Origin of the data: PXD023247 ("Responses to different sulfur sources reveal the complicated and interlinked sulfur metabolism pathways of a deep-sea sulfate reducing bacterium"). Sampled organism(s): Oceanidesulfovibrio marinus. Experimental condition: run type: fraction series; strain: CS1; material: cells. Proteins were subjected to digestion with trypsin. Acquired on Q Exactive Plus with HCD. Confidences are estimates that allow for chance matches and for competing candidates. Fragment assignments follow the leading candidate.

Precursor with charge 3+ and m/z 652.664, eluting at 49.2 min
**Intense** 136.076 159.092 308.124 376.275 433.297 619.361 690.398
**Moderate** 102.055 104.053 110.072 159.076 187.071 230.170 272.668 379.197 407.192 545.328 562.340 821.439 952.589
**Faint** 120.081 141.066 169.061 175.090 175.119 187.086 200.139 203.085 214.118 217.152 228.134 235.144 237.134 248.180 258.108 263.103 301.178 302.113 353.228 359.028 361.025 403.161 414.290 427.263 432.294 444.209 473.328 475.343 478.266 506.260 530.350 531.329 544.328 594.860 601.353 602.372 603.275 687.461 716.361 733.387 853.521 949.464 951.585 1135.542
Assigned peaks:
m/z 102.055: E immonium
m/z 104.053: M immonium
m/z 136.076: Y immonium
m/z 159.076: internal GE-28
m/z 159.092: W immonium
m/z 169.061: internal GE-18
m/z 175.090: internal MA-28
m/z 187.071: internal GE
m/z 200.139: internal NL-28
m/z 203.085: internal MA
m/z 214.118: internal VN
m/z 217.152: y2^2
m/z 228.134: internal NL
m/z 230.170: cleaved tag
m/z 258.108: internal AGE
m/z 272.668: y3-18^2
m/z 301.178: y4-18^2
m/z 302.113: internal DW
m/z 308.124: b3
m/z 376.275: y1
m/z 379.197: a4
m/z 403.161: internal TDW
m/z 407.192: b4
m/z 433.297: y2
m/z 444.209: internal NLTD
m/z 478.266: a5
m/z 506.260: b5
m/z 544.328: y3-18
m/z 562.340: y3
m/z 601.353: y4-18
m/z 603.275: b6-17
m/z 619.361: y4
m/z 690.398: y5
m/z 716.361: b7-17
m/z 733.387: b7
m/z 821.439: y6
m/z 949.464: b9
m/z 1135.542: b10
Top candidate: SGYVVNLTDWMAGEGK(+229.16)
Chance of being right: 99%
Mods: a TMT 6/10/11-plex tag on K16; Molecular formula: C84[13C]4H135N20[15N]O27S; Share of listed intensity explained: 81%; Cleavages seen: 11 of 15; Residues whose order the peaks leave open: S1-Y3, N6-L7, T8-D9